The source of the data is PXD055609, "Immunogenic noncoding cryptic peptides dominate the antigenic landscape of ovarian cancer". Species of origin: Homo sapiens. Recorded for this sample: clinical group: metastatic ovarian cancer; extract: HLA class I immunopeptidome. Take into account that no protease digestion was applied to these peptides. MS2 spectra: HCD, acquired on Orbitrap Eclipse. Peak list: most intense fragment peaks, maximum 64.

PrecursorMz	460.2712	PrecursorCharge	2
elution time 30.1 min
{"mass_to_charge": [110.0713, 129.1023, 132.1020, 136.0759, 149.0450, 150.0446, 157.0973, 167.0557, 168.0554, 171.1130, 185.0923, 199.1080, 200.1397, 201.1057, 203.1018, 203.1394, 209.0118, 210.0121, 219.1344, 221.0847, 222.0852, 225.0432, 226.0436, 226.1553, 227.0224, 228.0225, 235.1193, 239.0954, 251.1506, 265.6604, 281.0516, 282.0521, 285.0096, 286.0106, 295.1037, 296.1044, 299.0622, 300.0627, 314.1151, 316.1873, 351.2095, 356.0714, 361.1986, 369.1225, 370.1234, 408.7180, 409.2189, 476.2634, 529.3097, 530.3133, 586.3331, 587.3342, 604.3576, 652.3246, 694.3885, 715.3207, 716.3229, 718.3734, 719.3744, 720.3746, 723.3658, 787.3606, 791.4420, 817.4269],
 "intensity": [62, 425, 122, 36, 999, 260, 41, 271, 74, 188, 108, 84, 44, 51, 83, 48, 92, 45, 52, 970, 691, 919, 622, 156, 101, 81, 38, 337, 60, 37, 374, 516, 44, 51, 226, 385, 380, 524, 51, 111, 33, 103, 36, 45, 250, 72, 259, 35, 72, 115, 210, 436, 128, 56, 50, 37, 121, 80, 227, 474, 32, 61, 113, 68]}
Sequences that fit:
#1 KPHLQPSL [very likely]
Elemental formula: C42H70N12O11 | Calculated monoisotopic mass: 918.5287 Da | Explained intensity: 10% | Bonds covered: 5 of 7 | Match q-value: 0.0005 | Protein's organism: Homo sapiens | Order not shown by the fragments: H3-Q5
Ion assignments: 110.0713 [imm. H]; 132.1020 [y1]; 219.1344 [y2]; 226.1553 [b2]; 316.1873 [y3]; 351.2095 [b6++]; 587.3342 [b5-NH3]; 604.3576 [b5]; 694.3885 [y6]; 791.4420 [y7]